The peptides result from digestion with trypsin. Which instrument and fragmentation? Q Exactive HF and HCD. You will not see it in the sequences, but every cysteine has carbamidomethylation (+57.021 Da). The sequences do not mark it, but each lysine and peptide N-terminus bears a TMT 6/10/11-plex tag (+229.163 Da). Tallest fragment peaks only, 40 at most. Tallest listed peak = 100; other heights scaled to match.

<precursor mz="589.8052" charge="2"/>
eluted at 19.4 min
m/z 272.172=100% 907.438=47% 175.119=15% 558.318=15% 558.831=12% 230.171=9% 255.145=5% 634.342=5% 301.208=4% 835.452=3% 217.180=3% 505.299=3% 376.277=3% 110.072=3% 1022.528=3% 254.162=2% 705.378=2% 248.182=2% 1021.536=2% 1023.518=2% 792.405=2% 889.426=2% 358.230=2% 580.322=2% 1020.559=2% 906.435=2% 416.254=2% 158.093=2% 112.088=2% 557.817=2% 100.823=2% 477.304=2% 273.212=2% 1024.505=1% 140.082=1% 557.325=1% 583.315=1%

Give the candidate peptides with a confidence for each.
AGFEASDPR - very strong

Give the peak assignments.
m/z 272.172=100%[y2+] 907.438=47%[b7+] 175.119=15%[y1+] 558.318=15%[?] 558.831=12%[?] 230.171=9%[intact tag] 255.145=5%[y2-NH3+] 634.342=5%[b4+] 301.208=4%[b1+] 835.452=3%[?] 217.180=3%[?] 505.299=3%[b3+] 376.277=3%[?] 110.072=3%[?] 1022.528=3%[?] 254.162=2%[y2-H2O+] 705.378=2%[b5+] 248.182=2%[?] 1021.536=2%[?] 1023.518=2%[?] 792.405=2%[b6+] 889.426=2%[b7-H2O+] 358.230=2%[b2+] 580.322=2%[?] 1020.559=2%[?] 906.435=2%[?] 416.254=2%[?] 158.093=2%[y1-NH3+] 112.088=2%[R-NH3 immonium] 557.817=2%[?] 100.823=2%[?] 477.304=2%[a3+] 273.212=2%[a1+] 1024.505=1%[?] 140.082=1%[?] 557.325=1%[?] 583.315=1%[?]

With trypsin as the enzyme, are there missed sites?
No missed cleavages.

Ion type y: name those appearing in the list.
y1 and y2.

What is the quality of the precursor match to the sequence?
The error is +2.4 ppm, given a calculated m/z of 589.8038.